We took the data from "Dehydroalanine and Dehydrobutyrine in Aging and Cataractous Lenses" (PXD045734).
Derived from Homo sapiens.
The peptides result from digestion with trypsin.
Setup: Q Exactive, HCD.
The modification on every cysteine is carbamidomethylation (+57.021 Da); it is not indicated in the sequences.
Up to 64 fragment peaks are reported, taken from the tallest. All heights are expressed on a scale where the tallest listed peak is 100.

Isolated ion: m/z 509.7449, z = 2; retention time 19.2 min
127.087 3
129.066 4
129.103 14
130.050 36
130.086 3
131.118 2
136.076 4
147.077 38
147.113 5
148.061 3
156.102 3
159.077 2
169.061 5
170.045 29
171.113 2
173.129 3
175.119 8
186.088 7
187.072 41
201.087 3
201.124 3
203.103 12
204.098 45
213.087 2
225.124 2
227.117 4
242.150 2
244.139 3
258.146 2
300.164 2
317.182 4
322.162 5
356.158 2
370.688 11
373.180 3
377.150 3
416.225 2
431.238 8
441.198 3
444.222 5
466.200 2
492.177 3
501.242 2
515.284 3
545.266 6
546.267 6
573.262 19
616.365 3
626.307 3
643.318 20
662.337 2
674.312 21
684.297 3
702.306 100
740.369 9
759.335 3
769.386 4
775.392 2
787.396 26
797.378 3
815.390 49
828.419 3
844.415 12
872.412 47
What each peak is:
147.077 y1
204.098 y2
317.182 y3
244.139 b2
373.180 b3
444.222 b4
573.262 b5
702.306 b6
815.390 b7
872.412 b8
129.066 y1-H2O
130.050 y1-NH3
186.088 y2-H2O
187.072 y2-NH3
227.117 b2-NH3
356.158 b3-NH3
684.297 b6-H2O
797.378 b7-H2O
416.225 a4
545.266 a5
674.312 a6
787.396 a7
844.415 a8
171.113 int. LG
201.087 int. EA
Ranked matches:
- SREAEELGQ - 99%
PTMs: none; Mass error: +2.5 ppm; Share of listed intensity explained: 70%; Backbone bonds with an ion: 7 of 8; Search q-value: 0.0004; Protein match: Gap junction alpha-8 protein (GJA8, P48165); Location: 108-116; Taxon: Homo sapiens; Order taken from the database: S1-R2